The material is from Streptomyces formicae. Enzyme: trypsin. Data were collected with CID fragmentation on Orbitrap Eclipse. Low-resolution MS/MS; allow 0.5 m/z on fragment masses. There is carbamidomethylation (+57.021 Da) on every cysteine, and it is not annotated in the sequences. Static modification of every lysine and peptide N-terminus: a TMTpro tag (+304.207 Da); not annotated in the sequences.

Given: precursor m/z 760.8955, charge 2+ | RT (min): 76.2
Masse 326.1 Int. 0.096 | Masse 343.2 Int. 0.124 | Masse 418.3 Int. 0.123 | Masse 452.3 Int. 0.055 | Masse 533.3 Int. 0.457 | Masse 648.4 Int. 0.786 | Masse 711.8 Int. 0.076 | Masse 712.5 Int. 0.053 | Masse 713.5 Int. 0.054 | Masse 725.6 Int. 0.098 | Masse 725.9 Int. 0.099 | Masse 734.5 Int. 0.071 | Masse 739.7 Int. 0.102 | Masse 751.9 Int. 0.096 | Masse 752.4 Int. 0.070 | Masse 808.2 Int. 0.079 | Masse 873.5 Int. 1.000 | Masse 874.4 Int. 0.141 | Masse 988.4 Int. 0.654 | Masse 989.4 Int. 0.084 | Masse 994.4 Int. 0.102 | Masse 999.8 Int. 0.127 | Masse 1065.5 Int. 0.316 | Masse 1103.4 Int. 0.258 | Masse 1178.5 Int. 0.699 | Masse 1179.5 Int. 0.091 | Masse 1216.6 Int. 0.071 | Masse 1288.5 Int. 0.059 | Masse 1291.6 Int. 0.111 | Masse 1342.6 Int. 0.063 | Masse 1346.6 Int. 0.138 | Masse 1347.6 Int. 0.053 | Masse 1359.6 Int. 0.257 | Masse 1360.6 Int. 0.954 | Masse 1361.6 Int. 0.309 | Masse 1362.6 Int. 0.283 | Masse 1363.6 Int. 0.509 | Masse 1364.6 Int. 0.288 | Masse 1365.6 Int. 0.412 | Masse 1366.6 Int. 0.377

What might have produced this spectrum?
LDDCWALPAR (prob. 99%)

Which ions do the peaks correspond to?
326.1 y3-NH3+; 343.2 y3+; 418.3 b1+; 533.3 b2+; 648.4 b3+; 713.5 y6+; 751.9 p-H2O++; 808.2 b4+; 873.5 y7+; 874.4 y7+ M+1; 988.4 y8+; 989.4 y8+ M+1; 994.4 b5+; 1065.5 b6+; 1103.4 y9+; 1178.5 b7+; 1179.5 b7+ M+1; 1346.6 b9+; 1347.6 b9+ M+1

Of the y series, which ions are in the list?
y3, y6, y7, y8 and y9.

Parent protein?
Alpha-galactosidase (KY5_0888, A0A291Q335), residues 112 to 121.

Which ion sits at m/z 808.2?
You are looking at b4+ at m/z 808.2, which corresponds to the first 4 residues (LDDC), charge 1+.